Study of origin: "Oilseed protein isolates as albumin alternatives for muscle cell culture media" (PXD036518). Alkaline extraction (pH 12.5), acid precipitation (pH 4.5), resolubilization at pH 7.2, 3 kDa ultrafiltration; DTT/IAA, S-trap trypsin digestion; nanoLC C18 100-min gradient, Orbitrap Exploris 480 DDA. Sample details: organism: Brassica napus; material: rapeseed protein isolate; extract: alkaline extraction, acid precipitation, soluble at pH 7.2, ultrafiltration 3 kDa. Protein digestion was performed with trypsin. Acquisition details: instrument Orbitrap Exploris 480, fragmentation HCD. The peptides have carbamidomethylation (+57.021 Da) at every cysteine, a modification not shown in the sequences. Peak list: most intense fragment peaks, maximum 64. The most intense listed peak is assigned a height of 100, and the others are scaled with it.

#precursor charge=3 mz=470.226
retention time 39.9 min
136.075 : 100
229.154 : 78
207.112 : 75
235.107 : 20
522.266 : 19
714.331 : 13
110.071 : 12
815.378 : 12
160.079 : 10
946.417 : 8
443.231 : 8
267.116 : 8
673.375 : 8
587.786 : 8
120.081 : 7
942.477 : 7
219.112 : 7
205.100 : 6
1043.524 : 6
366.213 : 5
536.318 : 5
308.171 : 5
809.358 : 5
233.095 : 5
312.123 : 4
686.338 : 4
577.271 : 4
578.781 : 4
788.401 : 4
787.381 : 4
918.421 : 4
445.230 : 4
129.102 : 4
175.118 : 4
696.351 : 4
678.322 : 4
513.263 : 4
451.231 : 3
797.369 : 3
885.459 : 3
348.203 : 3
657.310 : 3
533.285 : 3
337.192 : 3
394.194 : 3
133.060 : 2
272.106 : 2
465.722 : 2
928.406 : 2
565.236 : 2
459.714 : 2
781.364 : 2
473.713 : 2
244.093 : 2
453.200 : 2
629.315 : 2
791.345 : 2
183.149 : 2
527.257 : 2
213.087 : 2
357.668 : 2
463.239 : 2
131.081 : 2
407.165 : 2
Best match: AYMTGPDHGIHPL
P(correct): 99%
Formula: C63H93N17O18S | Explained intensity: 72% | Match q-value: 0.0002 | Order taken from the database: A1-Y2, G9-I10, P12-L13
Ion assignments:
  229.154 y2
  366.213 y3
  536.318 y5
  673.375 y6
  337.192 y6²⁺
  788.401 y7
  885.459 y8
  443.231 y8²⁺
  942.477 y9
  1043.524 y10
  522.266 y10²⁺
  587.786 y11²⁺
  235.107 b2
  348.203 y3-H2O
  513.263 y10-H2O²⁺
  578.781 y11-H2O²⁺
  207.112 a2
  205.100 internal MT-CO
  213.087 internal PD
  233.095 internal MT
  308.171 internal HGI
  407.165 internal GPDH
  445.230 internal HGIH
  657.310 internal PDHGIH
  110.071 Imm-H
  136.075 Imm-Y